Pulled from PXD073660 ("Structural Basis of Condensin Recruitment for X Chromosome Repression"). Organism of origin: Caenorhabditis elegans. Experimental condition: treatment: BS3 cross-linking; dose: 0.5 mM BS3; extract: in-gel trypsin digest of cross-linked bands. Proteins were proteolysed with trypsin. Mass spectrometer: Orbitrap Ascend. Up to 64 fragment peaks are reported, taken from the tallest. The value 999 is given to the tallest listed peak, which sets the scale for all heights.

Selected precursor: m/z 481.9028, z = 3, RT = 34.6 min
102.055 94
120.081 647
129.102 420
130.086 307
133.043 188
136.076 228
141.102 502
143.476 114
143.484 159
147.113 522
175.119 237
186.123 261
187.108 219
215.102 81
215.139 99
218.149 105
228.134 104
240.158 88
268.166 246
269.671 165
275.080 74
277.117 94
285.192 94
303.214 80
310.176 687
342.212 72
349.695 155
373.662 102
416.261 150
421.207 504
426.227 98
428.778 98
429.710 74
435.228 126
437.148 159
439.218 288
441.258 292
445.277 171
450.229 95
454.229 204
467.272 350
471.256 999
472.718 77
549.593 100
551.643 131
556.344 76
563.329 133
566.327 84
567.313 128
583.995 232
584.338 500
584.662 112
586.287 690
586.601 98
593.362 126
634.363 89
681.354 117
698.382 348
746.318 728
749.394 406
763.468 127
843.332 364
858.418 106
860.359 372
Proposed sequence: [+57.0215]-KVGELNC[+57.0215]FEYK
ID confidence: likely, 65%
Other contenders: K[+57.0215]VGELNC[+57.0215]FEYK [long shot, 25%]
From protein: Condensin complex subunit dpy-26 (dpy-26, G5EGE9)
Species: Caenorhabditis elegans
Observed mass: 1442.687 Da
Annotated peaks (best match): 102.055 = imm E; 120.081 = imm F; 129.102 = y1-H2O; 130.086 = y1-NH3; 133.043 = imm C(cam); 136.076 = imm Y; 147.113 = y1; 186.123 = b1; 228.134 = int LN; 268.166 = b2-NH3; 275.080 = int NC[+57.0215]; 277.117 = int FE; 285.192 = b2; 310.176 = y2; 342.212 = b3; 349.695 = b6++; 373.662 = y5++; 421.207 = y3-H2O; 429.710 = b7++; 437.148 = int C[+57.0215]FE; 439.218 = y3; 454.229 = b4-NH3; 471.256 = b4; 556.344 = a5; 566.327 = b5-H2O; 567.313 = b5-NH3; 584.338 = b5; 586.287 = y4; 681.354 = b6-NH3; 698.382 = b6; 746.318 = y5; 843.332 = y6-NH3; 858.418 = b7; 860.359 = y6